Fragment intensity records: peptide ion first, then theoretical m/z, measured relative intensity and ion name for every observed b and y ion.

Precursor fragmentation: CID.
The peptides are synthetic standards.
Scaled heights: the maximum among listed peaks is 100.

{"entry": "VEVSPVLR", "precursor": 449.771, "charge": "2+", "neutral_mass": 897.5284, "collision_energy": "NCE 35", "peaks": [[175.119,4,"y1"],[229.118,57,"b2"],[242.666,2,"y4 2+"],[288.203,1,"y2"],[328.187,14,"b3"],[335.716,3,"y6 2+"],[387.271,1,"y3"],[400.237,2,"y7 2+"],[415.219,9,"b4"],[484.324,17,"y4"],[571.356,40,"y5"],[611.340,2,"b6"],[670.425,100,"y6"],[724.424,4,"b7"],[799.467,3,"y7"]]}

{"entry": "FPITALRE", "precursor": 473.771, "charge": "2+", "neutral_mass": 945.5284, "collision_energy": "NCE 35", "peaks": [[244.645,3,"y4 2+"],[245.128,20,"b2"],[304.162,3,"y2"],[351.711,6,"y6 2+"],[358.213,11,"b3"],[400.237,100,"y7 2+"],[417.246,14,"y3"],[459.260,6,"b4"],[488.283,22,"y4"],[530.297,2,"b5"],[589.330,62,"y5"],[643.381,1,"b6"],[702.414,50,"y6"],[799.467,9,"y7"]]}

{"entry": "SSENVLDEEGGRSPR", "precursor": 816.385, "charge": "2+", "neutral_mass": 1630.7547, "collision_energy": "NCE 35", "peaks": [[272.172,8,"y2"],[304.114,2,"b3"],[359.204,18,"y3"],[379.699,11,"y7 2+"],[418.157,8,"b4"],[444.220,92,"y8 2+"],[501.734,8,"y9 2+"],[515.305,3,"y4"],[517.225,19,"b5"],[558.276,6,"y10 2+"],[572.326,4,"y5"],[607.810,9,"y11 2+"],[629.348,42,"y6"],[630.309,15,"b6"],[664.831,83,"y12 2+"],[680.802,1,"b13 2+"],[729.329,15,"b14 2+"],[745.336,22,"b7"],[758.390,26,"y7"],[772.869,6,"y14 2+"],[874.379,4,"b8"],[887.433,100,"y8"],[1002.460,8,"y9"],[1003.421,7,"b9"],[1115.544,6,"y10"],[1214.612,2,"y11"],[1273.566,18,"b12"],[1360.598,11,"b13"],[1457.650,5,"b14"]]}

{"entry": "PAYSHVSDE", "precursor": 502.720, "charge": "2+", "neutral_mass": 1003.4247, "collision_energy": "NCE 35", "peaks": [[148.060,5,"y1"],[169.097,7,"b2"],[263.087,12,"y2"],[278.629,2,"b5 2+"],[328.164,7,"b6 2+"],[332.160,10,"b3"],[350.119,14,"y3"],[371.680,14,"b7 2+"],[418.675,5,"y7 2+"],[419.193,7,"b4"],[429.193,100,"b8 2+"],[449.188,26,"y4"],[454.193,12,"y8 2+"],[556.251,24,"b5"],[586.247,5,"y5"],[655.320,52,"b6"],[673.279,7,"y6"],[742.352,19,"b7"],[836.342,45,"y7"],[857.379,17,"b8"],[907.379,17,"y8"]]}

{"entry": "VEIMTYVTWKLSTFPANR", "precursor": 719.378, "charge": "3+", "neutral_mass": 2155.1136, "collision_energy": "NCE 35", "peaks": [[229.118,9,"b2"],[342.202,8,"b3"],[353.188,2,"y6 2+"],[360.199,3,"y3"],[396.704,1,"y7 2+"],[453.246,2,"y8 2+"],[457.252,32,"y4"],[473.243,3,"b4"],[517.293,4,"y9 2+"],[574.291,7,"b5"],[604.320,17,"y5"],[610.333,10,"y10 2+"],[626.326,22,"b10 2+"],[660.857,14,"y11 2+"],[682.868,14,"b11 2+"],[705.368,23,"y6"],[710.391,61,"y12 2+"],[726.384,4,"b12 2+"],[737.354,7,"b6"],[776.908,2,"b13 2+"],[792.400,29,"y7"],[836.422,11,"b7"],[842.446,24,"y14 2+"],[850.442,10,"b14 2+"],[905.484,11,"y8"],[907.967,49,"y15 2+"],[934.487,3,"b16 2+"],[937.470,4,"b8"],[964.509,100,"y16 2+"],[991.508,2,"b17 2+"],[1029.030,6,"y17 2+"],[1033.579,2,"y9"],[1123.549,4,"b9"],[1251.644,3,"b10"]]}